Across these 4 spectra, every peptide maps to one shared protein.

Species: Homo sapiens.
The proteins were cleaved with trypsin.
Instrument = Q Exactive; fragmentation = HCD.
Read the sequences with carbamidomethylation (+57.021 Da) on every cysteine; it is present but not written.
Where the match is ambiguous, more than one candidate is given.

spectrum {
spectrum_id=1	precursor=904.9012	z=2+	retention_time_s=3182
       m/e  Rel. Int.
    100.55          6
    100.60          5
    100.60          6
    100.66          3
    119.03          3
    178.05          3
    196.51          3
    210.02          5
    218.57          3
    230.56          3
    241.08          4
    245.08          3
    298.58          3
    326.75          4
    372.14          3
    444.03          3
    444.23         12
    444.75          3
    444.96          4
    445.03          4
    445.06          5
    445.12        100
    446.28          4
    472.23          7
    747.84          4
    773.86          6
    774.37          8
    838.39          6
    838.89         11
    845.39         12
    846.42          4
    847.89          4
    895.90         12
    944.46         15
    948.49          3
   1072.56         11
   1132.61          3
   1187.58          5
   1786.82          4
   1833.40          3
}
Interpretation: WERPFEVKDTEEED [firm]
Explained peaks: b7+ at 944.46; parent-H2O++ at 895.90; b8+ at 1072.56; b13++ M+1 at 838.89; b12++ M+1 at 774.37; b3+ at 472.23; b12++ at 773.86; b13++ at 838.39; b9+ at 1187.58; y2-H2O+ at 245.08

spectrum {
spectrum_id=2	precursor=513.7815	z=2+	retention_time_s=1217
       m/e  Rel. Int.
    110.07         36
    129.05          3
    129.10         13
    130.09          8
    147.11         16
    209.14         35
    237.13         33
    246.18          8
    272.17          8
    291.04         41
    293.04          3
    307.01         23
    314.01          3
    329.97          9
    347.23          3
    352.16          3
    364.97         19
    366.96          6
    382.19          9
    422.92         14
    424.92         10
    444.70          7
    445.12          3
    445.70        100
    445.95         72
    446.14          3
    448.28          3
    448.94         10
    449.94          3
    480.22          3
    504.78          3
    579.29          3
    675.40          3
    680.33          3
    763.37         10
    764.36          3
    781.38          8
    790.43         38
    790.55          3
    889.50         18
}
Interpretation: HVDQVTTVK [firm]
Explained peaks: y7+ at 790.43; immonium H at 110.07; a2+ at 209.14; b2+ at 237.13; y8+ at 889.50; y1+ at 147.11; y1-H2O+ at 129.10; b7-H2O+ at 763.37; b7-H2O++ at 382.19; y1-NH3+ at 130.09; b7+ at 781.38; y2+ at 246.18; parent-H2O++ at 504.78; b5+ at 579.29; y6+ at 675.40; y3+ at 347.23; y4+ at 448.28; b6+ at 680.33; b4+ at 480.22; b7-NH3+ at 764.36; b3+ at 352.16

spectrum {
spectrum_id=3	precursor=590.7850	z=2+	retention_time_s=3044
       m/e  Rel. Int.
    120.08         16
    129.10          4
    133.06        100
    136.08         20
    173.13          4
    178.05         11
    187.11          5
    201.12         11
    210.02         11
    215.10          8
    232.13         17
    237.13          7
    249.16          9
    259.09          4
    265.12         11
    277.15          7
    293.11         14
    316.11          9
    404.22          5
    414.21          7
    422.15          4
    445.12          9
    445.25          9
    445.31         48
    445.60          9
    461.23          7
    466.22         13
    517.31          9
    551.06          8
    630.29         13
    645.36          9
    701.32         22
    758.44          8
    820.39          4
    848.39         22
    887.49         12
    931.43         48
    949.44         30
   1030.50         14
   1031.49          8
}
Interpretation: LYHSEAFTVN [firm]
Explained peaks: y1+ at 133.06; b8-H2O+ at 931.43; b8+ at 949.44; b7+ at 848.39; b6+ at 701.32; immonium Y at 136.08; y2+ at 232.13; immonium F at 120.08; b9-H2O+ at 1030.50; b5+ at 630.29; b8-H2O++ at 466.22; int. TV at 201.12; a2+ at 249.16; y2-NH3+ at 215.10; b2+ at 277.15; b3+ at 414.21; int. TV-CO at 173.13

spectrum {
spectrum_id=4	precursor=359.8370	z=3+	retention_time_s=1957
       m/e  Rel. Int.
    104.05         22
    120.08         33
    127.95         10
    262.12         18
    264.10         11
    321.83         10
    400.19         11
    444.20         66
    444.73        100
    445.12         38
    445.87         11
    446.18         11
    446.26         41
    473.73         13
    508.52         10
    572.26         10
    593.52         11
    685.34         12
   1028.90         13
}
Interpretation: MFNIQHCK [firm]
Explained peaks: y3+ at 444.20; immonium F at 120.08; immonium M at 104.05; y7++ at 473.73; y5+ at 685.34; y6++ at 400.19; y4+ at 572.26

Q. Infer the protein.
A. Alpha-1-antitrypsin (SERPINA1, P01009).

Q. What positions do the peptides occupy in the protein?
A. LYHSEAFTVN (161-170), WERPFEVKDTEEED (218-231), HVDQVTTVK (233-241), MFNIQHCK (250-257).

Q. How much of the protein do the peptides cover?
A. Coverage by residue: 41 of 418 (10%).